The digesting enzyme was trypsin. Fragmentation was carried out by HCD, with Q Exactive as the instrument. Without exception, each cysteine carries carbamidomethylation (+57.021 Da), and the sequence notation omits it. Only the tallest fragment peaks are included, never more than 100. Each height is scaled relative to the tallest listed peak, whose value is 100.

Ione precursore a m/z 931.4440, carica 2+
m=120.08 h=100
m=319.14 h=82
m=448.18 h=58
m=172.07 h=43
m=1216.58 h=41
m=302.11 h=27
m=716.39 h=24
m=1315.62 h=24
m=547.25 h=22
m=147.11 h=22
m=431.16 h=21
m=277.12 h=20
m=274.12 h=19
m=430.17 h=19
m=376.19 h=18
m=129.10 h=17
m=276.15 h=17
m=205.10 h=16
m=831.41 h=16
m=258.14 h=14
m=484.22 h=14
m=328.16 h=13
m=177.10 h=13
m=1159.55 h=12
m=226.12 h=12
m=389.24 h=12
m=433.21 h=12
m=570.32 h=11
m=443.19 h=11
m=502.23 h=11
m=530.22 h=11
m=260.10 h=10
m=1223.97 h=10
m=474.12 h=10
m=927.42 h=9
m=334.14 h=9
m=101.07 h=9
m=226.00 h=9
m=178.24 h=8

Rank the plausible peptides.
NGFEVVGEAQDGAQAIEK, confident

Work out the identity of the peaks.
120.08  F immonium
319.14  b3
448.18  b4
172.07  b2
1216.58  y12
302.11  b3-NH3
716.39  y7
547.25  b5
147.11  y1
431.16  b4-NH3
277.12  FE internal
430.17  b4-H2O
376.19  FEV internal
129.10  y1-H2O
276.15  y2
205.10  GF internal
258.14  y2-H2O
328.16  GAQA internal
177.10  GF-CO internal
1159.55  y11
389.24  y3
433.21  GFEV internal
570.32  y5-H2O
530.22  b5-NH3
334.14  GFE internal
101.07  Q immonium

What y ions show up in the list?
y1, y2, y3, y7, y11 and y12.